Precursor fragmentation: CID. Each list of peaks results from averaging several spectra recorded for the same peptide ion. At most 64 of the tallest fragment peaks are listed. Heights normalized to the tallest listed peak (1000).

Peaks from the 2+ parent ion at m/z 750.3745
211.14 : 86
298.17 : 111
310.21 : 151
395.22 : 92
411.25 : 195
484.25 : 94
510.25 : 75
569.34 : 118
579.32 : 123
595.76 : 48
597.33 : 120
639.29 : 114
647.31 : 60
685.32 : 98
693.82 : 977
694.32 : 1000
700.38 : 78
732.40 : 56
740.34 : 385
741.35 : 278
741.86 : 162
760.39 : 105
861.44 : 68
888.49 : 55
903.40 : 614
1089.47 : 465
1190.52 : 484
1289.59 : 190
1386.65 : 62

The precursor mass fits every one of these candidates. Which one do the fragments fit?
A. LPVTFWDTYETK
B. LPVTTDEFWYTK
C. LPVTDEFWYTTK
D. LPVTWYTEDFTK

The answer is D. A count of matched b and y ions gives 9 for A, 9 for B, 9 for C and 17 for D.

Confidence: very strong, 99%
Peak labels:
y3 395.22
y4 510.25
y5 639.29
y6 740.34
y7 903.40
y8 1089.47
y9 1190.52
y9++ 595.76
y10 1289.59
y11 1386.65
y11++ 693.82
b2 211.14
b3 310.21
b4 411.25
b5 597.33
b6 760.39
b7 861.44
b5-H2O 579.32
a5 569.34
a6 732.40
prec-H2O++ 741.35
int. PVT 298.17
int. PVTW 484.25
int. PVTWY 647.31
y11++ M+1 694.32
prec-H2O++ M+1 741.86